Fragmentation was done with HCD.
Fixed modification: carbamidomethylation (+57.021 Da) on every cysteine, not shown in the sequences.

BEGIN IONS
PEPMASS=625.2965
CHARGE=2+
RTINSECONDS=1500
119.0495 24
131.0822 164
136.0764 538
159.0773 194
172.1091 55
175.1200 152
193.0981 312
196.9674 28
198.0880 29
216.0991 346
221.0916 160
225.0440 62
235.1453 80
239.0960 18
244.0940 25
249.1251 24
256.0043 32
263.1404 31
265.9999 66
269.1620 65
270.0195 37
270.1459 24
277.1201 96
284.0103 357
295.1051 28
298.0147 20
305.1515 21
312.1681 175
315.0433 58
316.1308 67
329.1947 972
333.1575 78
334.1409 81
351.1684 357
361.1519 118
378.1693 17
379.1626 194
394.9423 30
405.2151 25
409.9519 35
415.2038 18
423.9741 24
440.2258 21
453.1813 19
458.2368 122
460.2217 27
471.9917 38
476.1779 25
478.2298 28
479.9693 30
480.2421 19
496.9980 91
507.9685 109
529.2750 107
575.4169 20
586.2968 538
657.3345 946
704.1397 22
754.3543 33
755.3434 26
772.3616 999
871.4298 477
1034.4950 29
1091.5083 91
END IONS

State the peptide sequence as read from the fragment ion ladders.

Precursor m/z = 625.2965, charge = 2+, neutral mass = 1248.578 Da.

y series | from C-terminus | start H2O + H+ (19.018):
y1 175.1200: +156.1022 = R
y3 329.1947: +154.0747 = a gap (could be G + P, in either order)
y4 458.2368: +129.0421 = E
y5 529.2750: +71.0382 = A
y6 586.2968: +57.0218 = G
y7 657.3345: +71.0377 = A
y8 772.3616: +115.0271 = D
y9 871.4298: +99.0682 = V
y10 1034.4950: +163.0652 = Y
y11 1091.5083: +57.0133 = G
The last y ion falls 158.08 short of MH+, which corresponds to a gap (could be A + S, or G + T, in either order)

b fragments, read from the N-terminus, starting with one proton (1.007):
b2 159.0773: +158.0700 = a gap (could be A + S, or G + T, in either order)
b3 216.0991: +57.0218 = G
b4 379.1626: +163.0635 = Y
b5 478.2298: +99.0672 = V

That gives [158.0700 Da]GYVDAGAE[154.0747 Da]R; these steps do not settle the rest.

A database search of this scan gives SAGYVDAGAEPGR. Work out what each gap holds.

158.0700: SA, 158.069 by calculation
154.0747: PG, 154.074 by calculation
Peptide mass: 1248.573 Da (calculated).

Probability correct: 99%
Fragment annotation: 131.0822 a2; 136.0764 imm. Y; 159.0773 b2; 175.1200 y1; 193.0981 internal GY-CO; 198.0880 b3-H2O; 216.0991 b3; 221.0916 internal GY; 235.1453 internal YV-CO; 244.0940 internal DAG; 263.1404 internal YV; 312.1681 y3-NH3; 329.1947 y3; 351.1684 a4; 361.1519 b4-H2O; 378.1693 y8-NH3(2+); 379.1626 b4; 440.2258 y4-H2O; 458.2368 y4; 460.2217 b5-H2O; 478.2298 b5; 529.2750 y5; 586.2968 y6; 657.3345 y7; 754.3543 y8-H2O; 772.3616 y8; 871.4298 y9; 1034.4950 y10; 1091.5083 y11